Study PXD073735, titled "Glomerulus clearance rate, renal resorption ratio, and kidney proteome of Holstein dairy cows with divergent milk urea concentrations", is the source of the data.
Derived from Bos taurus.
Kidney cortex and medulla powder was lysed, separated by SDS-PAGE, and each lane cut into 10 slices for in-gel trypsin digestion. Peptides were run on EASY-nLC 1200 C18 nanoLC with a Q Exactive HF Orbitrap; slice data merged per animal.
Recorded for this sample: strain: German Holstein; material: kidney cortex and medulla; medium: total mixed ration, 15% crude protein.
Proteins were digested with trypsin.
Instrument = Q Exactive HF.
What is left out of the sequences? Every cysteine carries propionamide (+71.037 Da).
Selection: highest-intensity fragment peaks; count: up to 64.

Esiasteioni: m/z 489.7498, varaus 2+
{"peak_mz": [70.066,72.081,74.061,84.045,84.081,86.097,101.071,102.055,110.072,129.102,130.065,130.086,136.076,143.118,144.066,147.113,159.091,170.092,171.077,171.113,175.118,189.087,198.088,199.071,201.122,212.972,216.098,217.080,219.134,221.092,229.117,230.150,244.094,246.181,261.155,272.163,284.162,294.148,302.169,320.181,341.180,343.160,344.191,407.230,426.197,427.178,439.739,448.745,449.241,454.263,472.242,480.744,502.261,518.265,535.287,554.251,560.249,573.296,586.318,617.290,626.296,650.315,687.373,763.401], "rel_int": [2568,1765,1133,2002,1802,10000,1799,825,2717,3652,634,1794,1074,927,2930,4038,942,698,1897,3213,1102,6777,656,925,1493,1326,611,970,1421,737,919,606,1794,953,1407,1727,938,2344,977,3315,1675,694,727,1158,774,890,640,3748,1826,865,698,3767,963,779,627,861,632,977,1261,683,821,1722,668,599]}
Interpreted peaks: y1 = 147.113, y2 = 294.148, y3 = 407.230, y4 = 535.287, y5 = 650.315, y6 = 763.401, b2 = 216.098, y1-H2O = 129.102, y1-NH3 = 130.086, y2-CH4SO = 230.150, y4-NH3 = 518.265, y5-CH4SO = 586.318, b2-H2O = 198.088, b2-NH3 = 199.071, b4-H2O = 426.197, b4-NH3 = 427.178, b5-H2O = 554.251, a1 = 101.071, prec-H2O^2 = 480.744, imm. Q-NH3 = 84.045, imm. K-NH3 = 84.081, imm. L/I = 86.097
Sequences that fit:
#1 QSLDQLM[+15.9949]K: firm, 99%
Modified residues: oxidation on M7
Molecular formula: C40H71N11O15S
Monoisotopic mass: 977.4852 Da
Error: -0.1 ppm
Explained intensity: 40%
Cleavages seen: 6 of 7
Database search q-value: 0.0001
Order not shown by the fragments: Q1-S2